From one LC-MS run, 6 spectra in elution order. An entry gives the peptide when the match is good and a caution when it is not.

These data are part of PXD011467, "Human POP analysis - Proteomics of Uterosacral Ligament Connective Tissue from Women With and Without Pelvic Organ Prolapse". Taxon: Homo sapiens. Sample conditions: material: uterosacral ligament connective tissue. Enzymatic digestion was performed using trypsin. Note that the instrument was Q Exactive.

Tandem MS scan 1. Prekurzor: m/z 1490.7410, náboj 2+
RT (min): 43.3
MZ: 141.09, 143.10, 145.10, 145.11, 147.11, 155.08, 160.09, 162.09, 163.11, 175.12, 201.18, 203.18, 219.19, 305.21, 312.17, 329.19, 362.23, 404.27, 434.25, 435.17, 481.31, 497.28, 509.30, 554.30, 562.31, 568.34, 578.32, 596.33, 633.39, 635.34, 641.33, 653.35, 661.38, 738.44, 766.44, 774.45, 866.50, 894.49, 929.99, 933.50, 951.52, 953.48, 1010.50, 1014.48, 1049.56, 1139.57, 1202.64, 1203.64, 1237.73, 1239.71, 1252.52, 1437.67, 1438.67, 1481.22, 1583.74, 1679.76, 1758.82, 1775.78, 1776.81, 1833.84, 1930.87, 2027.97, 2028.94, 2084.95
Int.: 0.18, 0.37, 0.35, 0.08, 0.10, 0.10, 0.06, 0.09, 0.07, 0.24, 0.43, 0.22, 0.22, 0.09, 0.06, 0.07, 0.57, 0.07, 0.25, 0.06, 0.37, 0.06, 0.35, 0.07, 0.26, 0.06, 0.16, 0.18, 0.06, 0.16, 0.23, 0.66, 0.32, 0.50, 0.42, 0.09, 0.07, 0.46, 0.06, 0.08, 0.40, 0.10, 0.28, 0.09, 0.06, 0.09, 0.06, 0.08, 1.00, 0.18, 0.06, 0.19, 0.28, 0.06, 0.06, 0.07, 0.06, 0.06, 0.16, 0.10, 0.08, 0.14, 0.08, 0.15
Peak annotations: 175.12 -> y1 +R, 329.19 -> y3 +GP, 641.33 -> y7, 953.48 -> y11, 1010.50 -> y12 +G, 362.23 -> b1 +[iTRAQ8plex]-G, 509.30 -> b2 +F, 312.17 -> y3-NH3, 481.31 -> a2, 1481.22 -> precursor-NH3++, 305.21 -> intact tag
Candidate peptides:
  [iTRAQ8plex]-GFTGLQGLPGPPGPSGDQ[Deamidated]GASGPAGPSGPR via the M+2 peak: 45%
  [iTRAQ8plex]-GFTGLQGLPGPPGPSGDQGASGPAGPSGPR via the M+3 peak: 20%
  [iTRAQ8plex]-GFTGLQ[Deamidated]GLPGPPGPSGDQGASGPAGPSGPR via the M+2 peak: 15%
  other: 20%
The extra dalton could be deamidation or an isotope peak.

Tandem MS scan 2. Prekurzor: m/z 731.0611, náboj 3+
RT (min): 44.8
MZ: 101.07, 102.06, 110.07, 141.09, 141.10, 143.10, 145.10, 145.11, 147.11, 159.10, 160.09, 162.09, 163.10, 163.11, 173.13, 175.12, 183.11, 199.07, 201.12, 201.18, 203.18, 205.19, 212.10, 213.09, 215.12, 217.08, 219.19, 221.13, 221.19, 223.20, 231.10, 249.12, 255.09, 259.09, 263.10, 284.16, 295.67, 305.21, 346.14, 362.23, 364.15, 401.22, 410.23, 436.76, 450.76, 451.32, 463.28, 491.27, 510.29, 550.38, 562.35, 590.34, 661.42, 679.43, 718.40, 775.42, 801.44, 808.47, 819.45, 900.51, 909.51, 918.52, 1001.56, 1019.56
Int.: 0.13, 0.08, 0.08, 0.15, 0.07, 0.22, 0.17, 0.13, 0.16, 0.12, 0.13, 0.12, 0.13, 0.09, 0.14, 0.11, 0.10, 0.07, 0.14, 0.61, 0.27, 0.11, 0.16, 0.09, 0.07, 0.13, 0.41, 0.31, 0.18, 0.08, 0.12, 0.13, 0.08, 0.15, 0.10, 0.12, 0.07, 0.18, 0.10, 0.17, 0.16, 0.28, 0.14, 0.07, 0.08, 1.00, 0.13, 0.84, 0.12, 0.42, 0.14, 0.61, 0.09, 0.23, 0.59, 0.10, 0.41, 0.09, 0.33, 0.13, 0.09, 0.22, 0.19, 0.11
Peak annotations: 451.32 -> y1 +K[iTRAQ8plex], 550.38 -> y2 +V, 679.43 -> y3 +E, 808.47 -> y4 +E, 909.51 -> y5 +T, 362.23 -> b1 +[iTRAQ8plex]-G, 491.27 -> b2 +E, 590.34 -> b3 +V, 718.40 -> b4 +Q, 819.45 -> b5 +T, 918.52 -> b6 +V, 1019.56 -> b7 +T, 661.42 -> y3-H2O, 801.44 -> b5-H2O, 900.51 -> b6-H2O, 1001.56 -> b7-H2O, 463.28 -> a2, 562.35 -> a3, 173.13 -> int TV-CO, 183.11 -> int TV-H2O, 199.07 -> int DT-H2O, 201.12 -> int TV, 213.09 -> int TE-H2O, 217.08 -> int DT, 221.13 -> int TF-CO, 231.10 -> int TE, 249.12 -> int TF, 259.09 -> int EE, 263.10 -> int FD, 346.14 -> int TFD-H2O, 364.15 -> int TFD, 101.07 -> imm. Q, 102.06 -> imm. E, 305.21 -> intact tag
Candidate peptides:
  [iTRAQ8plex]-GEVQTVTFDTEEVK[iTRAQ8plex] via the M+1 peak: 99%
Backbone bonds with an ion: 12 of 13
Species: Homo sapiens

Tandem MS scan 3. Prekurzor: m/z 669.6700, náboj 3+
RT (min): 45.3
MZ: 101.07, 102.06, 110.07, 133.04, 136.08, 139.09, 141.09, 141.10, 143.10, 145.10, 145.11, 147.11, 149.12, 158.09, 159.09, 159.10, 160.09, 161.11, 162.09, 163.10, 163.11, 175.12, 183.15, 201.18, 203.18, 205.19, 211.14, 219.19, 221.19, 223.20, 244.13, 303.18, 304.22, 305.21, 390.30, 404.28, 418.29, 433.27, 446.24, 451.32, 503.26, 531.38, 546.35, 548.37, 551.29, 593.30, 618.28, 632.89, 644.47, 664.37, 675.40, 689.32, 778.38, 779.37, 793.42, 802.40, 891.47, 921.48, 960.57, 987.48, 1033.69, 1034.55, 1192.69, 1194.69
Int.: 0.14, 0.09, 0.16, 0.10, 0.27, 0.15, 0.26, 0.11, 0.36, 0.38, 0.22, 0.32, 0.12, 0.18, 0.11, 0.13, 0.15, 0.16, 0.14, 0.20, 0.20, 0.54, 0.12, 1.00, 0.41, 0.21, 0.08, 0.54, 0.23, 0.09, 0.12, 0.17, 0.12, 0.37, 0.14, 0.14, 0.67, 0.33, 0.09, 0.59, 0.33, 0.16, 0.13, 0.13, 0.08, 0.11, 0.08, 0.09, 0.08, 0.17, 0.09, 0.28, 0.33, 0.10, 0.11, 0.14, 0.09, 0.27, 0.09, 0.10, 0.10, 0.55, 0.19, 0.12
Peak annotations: 175.12 -> y1 +R, 303.18 -> y2 +Q, 503.26 -> y4 +AE, 618.28 -> y5 +D, 689.32 -> y6 +A, 802.40 -> y7 +I, 987.48 -> y9 +NA, 433.27 -> b1 +[iTRAQ8plex]-Q, 593.30 -> b2 +C[Carbamidomethyl], 778.38 -> b4 +AN, 891.47 -> b5 +L, 158.09 -> y1-NH3, 101.07 -> imm. Q, 102.06 -> imm. E, 133.04 -> imm. C(cam), 305.21 -> intact tag
Candidate peptides:
  [iTRAQ8plex]-QC[Carbamidomethyl]ANLQNAIADAEQR via the M+1 peak: 95%
Backbone bonds with an ion: 11 of 14
Species: Homo sapiens

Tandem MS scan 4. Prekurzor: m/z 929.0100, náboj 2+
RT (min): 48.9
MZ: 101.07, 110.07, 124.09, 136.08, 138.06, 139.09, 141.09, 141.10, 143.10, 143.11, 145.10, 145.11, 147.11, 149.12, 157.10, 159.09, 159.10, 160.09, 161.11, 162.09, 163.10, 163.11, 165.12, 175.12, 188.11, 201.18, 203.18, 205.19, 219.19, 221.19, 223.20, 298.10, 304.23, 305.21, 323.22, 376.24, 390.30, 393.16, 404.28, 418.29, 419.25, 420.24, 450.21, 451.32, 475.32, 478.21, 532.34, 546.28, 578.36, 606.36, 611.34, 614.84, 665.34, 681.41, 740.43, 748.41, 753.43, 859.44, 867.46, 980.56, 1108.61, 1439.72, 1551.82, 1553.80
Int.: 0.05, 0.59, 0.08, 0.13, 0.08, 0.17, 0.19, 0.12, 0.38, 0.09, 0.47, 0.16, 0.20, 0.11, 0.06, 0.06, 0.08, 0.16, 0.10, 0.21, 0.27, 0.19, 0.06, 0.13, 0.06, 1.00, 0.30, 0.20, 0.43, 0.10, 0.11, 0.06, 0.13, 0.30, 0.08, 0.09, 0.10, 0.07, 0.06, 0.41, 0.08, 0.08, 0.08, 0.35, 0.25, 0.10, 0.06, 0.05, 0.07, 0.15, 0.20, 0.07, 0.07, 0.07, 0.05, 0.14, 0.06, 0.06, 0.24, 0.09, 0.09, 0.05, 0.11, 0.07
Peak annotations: 451.32 -> y1 +K[iTRAQ8plex], 611.34 -> y2 +C[Carbamidomethyl], 748.41 -> y3 +H, 418.29 -> b1 +[iTRAQ8plex]-L, 475.32 -> b2 +G, 606.36 -> b3 +M, 753.43 -> b4 +F, 867.46 -> b5 +N, 980.56 -> b6 +I, 1108.61 -> b7 +Q, 859.44 -> y4-NH3, 390.30 -> a1, 578.36 -> a3, 101.07 -> imm. Q, 110.07 -> imm. H, 305.21 -> intact tag
Candidate peptides:
  [iTRAQ8plex]-LGMFNIQHC[Carbamidomethyl]K[iTRAQ8plex] via the M+1 peak: 99%
Backbone bonds with an ion: 9 of 9
Species: Homo sapiens

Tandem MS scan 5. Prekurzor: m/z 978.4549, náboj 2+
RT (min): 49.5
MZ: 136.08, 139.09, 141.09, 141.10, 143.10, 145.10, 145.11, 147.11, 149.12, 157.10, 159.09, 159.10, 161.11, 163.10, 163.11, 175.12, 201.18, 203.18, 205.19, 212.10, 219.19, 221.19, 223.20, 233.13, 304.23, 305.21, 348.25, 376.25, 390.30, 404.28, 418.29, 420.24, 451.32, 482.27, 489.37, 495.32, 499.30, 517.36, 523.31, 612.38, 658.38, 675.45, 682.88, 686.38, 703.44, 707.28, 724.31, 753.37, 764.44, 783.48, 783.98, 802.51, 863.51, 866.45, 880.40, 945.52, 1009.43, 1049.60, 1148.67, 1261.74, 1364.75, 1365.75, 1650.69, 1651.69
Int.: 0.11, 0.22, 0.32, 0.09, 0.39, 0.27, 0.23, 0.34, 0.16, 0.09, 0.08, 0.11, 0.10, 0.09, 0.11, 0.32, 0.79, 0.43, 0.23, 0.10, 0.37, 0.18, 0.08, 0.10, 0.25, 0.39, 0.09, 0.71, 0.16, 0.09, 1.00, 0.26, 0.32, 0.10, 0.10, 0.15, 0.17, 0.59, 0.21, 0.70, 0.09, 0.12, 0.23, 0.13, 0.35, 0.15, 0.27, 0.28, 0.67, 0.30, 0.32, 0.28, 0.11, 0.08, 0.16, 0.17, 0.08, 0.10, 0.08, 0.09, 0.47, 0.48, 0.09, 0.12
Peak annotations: 175.12 -> y1 +R, 724.31 -> y5, 880.40 -> y7 +GV, 1009.43 -> y8 +E, 376.25 -> b1 +[iTRAQ8plex]-A, 523.31 -> b2 +F, 686.38 -> b3 +Y, 707.28 -> y5-NH3, 348.25 -> a1, 495.32 -> a2, 658.38 -> a3, 136.08 -> imm. Y, 305.21 -> intact tag
Candidate peptides:
  [iTRAQ8plex]-AFYMEEGVPYC[Carbamidomethyl]ER via the M+1 peak: 99%
Backbone bonds with an ion: 7 of 12
Species: Homo sapiens

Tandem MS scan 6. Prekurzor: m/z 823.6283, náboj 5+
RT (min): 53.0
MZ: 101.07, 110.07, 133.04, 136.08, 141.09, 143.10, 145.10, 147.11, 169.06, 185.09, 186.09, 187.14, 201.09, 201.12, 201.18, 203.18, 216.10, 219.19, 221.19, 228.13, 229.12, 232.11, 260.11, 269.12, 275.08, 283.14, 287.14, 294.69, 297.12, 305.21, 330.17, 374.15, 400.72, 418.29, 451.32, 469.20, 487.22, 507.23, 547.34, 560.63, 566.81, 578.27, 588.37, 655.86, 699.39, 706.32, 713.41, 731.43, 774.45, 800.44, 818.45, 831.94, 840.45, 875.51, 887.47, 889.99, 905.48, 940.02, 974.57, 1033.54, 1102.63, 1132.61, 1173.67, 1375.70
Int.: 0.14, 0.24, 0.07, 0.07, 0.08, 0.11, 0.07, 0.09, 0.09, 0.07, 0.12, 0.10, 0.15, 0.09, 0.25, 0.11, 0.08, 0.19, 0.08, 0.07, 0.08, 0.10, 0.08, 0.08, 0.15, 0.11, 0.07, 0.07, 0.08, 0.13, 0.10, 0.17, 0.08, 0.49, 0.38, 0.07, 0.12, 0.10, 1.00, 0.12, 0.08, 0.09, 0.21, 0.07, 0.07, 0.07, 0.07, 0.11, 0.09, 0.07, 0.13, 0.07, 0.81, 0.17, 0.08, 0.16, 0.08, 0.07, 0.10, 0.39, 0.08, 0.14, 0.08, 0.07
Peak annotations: 451.32 -> y1 +K[iTRAQ8plex], 588.37 -> y2 +H, 294.69 -> y2++, 774.45 -> y3 +W, 875.51 -> y4 +T, 974.57 -> y5 +V, 1102.63 -> y6 +Q, 1173.67 -> y7 +A, 655.86 -> y8++ +H, 699.39 -> y9++ +S, 840.45 -> y12++ +PGQ, 560.63 -> y12+++, 889.99 -> y13++ +V, 418.29 -> b1 +[iTRAQ8plex]-I, 547.34 -> b2 +E, 731.43 -> b4 +PS, 818.45 -> b5 +S, 905.48 -> b6 +S, 1033.54 -> b7 +Q, 1132.61 -> b8 +V, 831.94 -> y12-NH3++, 713.41 -> b4-H2O, 800.44 -> b5-H2O, 887.47 -> b6-H2O, 185.09 -> int PS, 186.09 -> int GQ, 201.09 -> int AE, 201.12 -> int VT, 216.10 -> int SQ, 228.13 -> int QV, 229.12 -> int LD, 232.11 -> int C[Carbamidomethyl]V-CO, 260.11 -> int C[Carbamidomethyl]V, 269.12 -> int GQT-H2O, 275.08 -> int NC[Carbamidomethyl], 283.14 -> int PGQ, 287.14 -> int GQT, 330.17 -> int TLD, 374.15 -> int NC[Carbamidomethyl]V, 507.23 -> int PGQSH, 578.27 -> int PGQSHA, 101.07 -> imm. Q, 110.07 -> imm. H, 133.04 -> imm. C(cam), 305.21 -> intact tag
Candidate peptides:
  [iTRAQ8plex]-IEPSSSQVAEGQTLDLNC[Carbamidomethyl]VVPGQSHAQVTWHK[iTRAQ8plex] via the M+3 peak: 90%
  [iTRAQ8plex]-IEPSSSQVAEGQTLDLN[Deamidated]C[Carbamidomethyl]VVPGQSHAQVTWHK[iTRAQ8plex] via the M+2 peak: 5%
The extra dalton could be deamidation or an isotope peak.
Backbone bonds with an ion: 18 of 31
Species: Homo sapiens